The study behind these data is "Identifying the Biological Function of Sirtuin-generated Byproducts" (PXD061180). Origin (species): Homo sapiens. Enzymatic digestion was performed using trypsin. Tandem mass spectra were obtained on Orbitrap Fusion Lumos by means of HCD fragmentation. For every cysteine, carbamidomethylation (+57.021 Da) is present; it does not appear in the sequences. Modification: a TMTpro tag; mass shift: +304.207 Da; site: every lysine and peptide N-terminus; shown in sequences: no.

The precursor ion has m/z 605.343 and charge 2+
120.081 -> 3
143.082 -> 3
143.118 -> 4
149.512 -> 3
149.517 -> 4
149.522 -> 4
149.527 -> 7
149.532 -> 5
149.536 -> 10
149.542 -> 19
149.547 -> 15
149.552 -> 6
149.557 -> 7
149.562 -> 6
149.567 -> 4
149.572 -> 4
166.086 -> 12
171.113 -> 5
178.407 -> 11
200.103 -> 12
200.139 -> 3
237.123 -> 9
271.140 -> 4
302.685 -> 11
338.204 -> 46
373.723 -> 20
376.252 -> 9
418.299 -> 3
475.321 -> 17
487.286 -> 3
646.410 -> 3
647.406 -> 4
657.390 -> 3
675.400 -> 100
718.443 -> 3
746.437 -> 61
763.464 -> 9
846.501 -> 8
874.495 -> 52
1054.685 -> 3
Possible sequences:
1. AVEAAQVAF	99%
Share of listed intensity explained: 60%
Bonds covered: 7 of 8
Source protein: Retinaldehyde dehydrogenase 3 (ALDH1A3, P47895)
Location: 74-82
Protein's organism: Homo sapiens
Neutral mass: 1208.671 Da
Order taken from the database: E3-A4
Peak assignments: 120.081 imm F, 143.082 int. AA, 143.118 int. VA-CO, 166.086 y1+, 171.113 int. VA, 200.103 int. AQ, 237.123 y2+, 271.140 int. AAQ, 376.252 b1+, 475.321 b2+, 647.406 a4+, 657.390 b4-H2O+, 675.400 b4+, 718.443 a5+, 746.437 b5+, 846.501 a6+, 874.495 b6+